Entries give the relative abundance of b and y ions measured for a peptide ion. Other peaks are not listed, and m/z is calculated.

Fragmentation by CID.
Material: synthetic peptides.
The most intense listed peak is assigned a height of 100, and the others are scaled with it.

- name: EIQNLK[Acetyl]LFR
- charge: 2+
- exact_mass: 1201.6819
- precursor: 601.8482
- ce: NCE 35
# | Mass | int | annotation
---: | ---: | ---: | ---:
1 | 175.119 | 10 | y1+
2 | 243.134 | 13 | b2+
3 | 303.192 | 3 | y4++
4 | 322.187 | 72 | y2+
5 | 371.193 | 9 | b3+
6 | 384.716 | 1 | b6++
7 | 416.756 | 4 | y6++
8 | 435.271 | 100 | y3+
9 | 441.258 | 1 | b7++
10 | 480.785 | 87 | y7++
11 | 485.235 | 7 | b4+
12 | 537.327 | 5 | y8++
13 | 605.377 | 20 | y4+
14 | 718.461 | 33 | y5+
15 | 768.425 | 10 | b6+
16 | 832.504 | 69 | y6+
17 | 881.509 | 15 | b7+
18 | 960.562 | 22 | y7+
19 | 1028.578 | 12 | b8+
20 | 1073.647 | 1 | y8+

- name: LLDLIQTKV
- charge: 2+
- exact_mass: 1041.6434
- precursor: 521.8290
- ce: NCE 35
# | Mass | int | annotation
---: | ---: | ---: | ---:
1 | 227.175 | 43 | b2+
2 | 246.181 | 8 | y2+
3 | 294.689 | 5 | y5++
4 | 342.202 | 31 | b3+
5 | 347.229 | 14 | y3+
6 | 408.745 | 5 | y7++
7 | 455.286 | 37 | b4+
8 | 463.289 | 89 | b8++
9 | 465.287 | 10 | y8++
10 | 475.287 | 29 | y4+
11 | 568.370 | 76 | b5+
12 | 588.372 | 25 | y5+
13 | 696.429 | 24 | b6+
14 | 701.456 | 20 | y6+
15 | 797.477 | 36 | b7+
16 | 816.483 | 100 | y7+
17 | 925.572 | 52 | b8+
18 | 929.567 | 4 | y8+

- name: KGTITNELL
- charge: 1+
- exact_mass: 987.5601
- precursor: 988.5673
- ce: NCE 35
# | Mass | int | annotation
---: | ---: | ---: | ---:
1 | 400.255 | 6 | b4+
2 | 501.303 | 5 | b5+
3 | 589.319 | 2 | y5+
4 | 615.346 | 7 | b6+
5 | 702.403 | 1 | y6+
6 | 744.389 | 37 | b7+
7 | 803.451 | 2 | y7+
8 | 857.473 | 100 | b8+
9 | 860.472 | 5 | y8+

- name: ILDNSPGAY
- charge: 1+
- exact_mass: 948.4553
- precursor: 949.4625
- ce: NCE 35
# | Mass | int | annotation
---: | ---: | ---: | ---:
1 | 342.202 | 1 | b3+
2 | 407.193 | 100 | y4+
3 | 494.225 | 14 | y5+
4 | 543.277 | 28 | b5+
5 | 608.267 | 5 | y6+
6 | 640.330 | 2 | b6+
7 | 697.352 | 3 | b7+
8 | 723.294 | 11 | y7+
9 | 768.389 | 41 | b8+
10 | 836.378 | 2 | y8+

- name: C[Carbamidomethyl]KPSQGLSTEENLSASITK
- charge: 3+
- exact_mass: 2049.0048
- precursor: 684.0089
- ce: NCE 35
# | Mass | int | annotation
---: | ---: | ---: | ---:
1 | 224.642 | 2 | y4++
2 | 248.160 | 7 | y2+
3 | 260.160 | 1 | y5++
4 | 289.133 | 6 | b2+
5 | 301.142 | 2 | b5++
6 | 329.652 | 2 | b6++
7 | 361.245 | 8 | y3+
8 | 386.186 | 8 | b3+
9 | 417.240 | 2 | y8++
10 | 429.711 | 8 | b8++
11 | 448.277 | 14 | y4+
12 | 473.218 | 3 | b4+
13 | 480.234 | 6 | b9++
14 | 519.314 | 26 | y5+
15 | 544.756 | 17 | b10++
16 | 546.283 | 4 | y10++
17 | 596.806 | 29 | y11++
18 | 601.276 | 8 | b5+
19 | 606.346 | 50 | y6+
20 | 609.277 | 26 | b11++
21 | 640.322 | 21 | y12++
22 | 658.298 | 11 | b6+
23 | 666.298 | 100 | b12++
24 | 696.864 | 4 | y13++
25 | 719.430 | 18 | y7+
26 | 722.840 | 19 | b13++
27 | 725.375 | 6 | y14++
28 | 766.357 | 18 | b14++
29 | 771.382 | 10 | b7+
30 | 789.404 | 8 | y15++
31 | 801.875 | 14 | b15++
32 | 833.473 | 27 | y8+
33 | 845.391 | 12 | b16++
34 | 858.414 | 10 | b8+
35 | 881.447 | 16 | y17++
36 | 901.933 | 9 | b17++
37 | 945.494 | 7 | y18++
38 | 952.457 | 17 | b18++
39 | 959.461 | 4 | b9+
40 | 962.515 | 24 | y9+
41 | 1088.504 | 6 | b10+
42 | 1091.558 | 9 | y10+
43 | 1192.606 | 4 | y11+
44 | 1279.638 | 4 | y12+

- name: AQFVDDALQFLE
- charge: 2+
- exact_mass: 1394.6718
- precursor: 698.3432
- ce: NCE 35
# | Mass | int | annotation
---: | ---: | ---: | ---:
1 | 261.145 | 22 | y2+
2 | 347.171 | 17 | b3+
3 | 408.213 | 35 | y3+
4 | 446.240 | 17 | b4+
5 | 536.271 | 96 | y4+
6 | 561.267 | 35 | b5+
7 | 649.356 | 35 | y5+
8 | 676.294 | 48 | b6+
9 | 720.393 | 13 | y6+
10 | 747.331 | 30 | b7+
11 | 835.420 | 17 | y7+
12 | 860.415 | 83 | b8+
13 | 950.447 | 35 | y8+
14 | 988.473 | 91 | b9+
15 | 1049.515 | 9 | y9+
16 | 1135.542 | 100 | b10+
17 | 1248.626 | 39 | b11+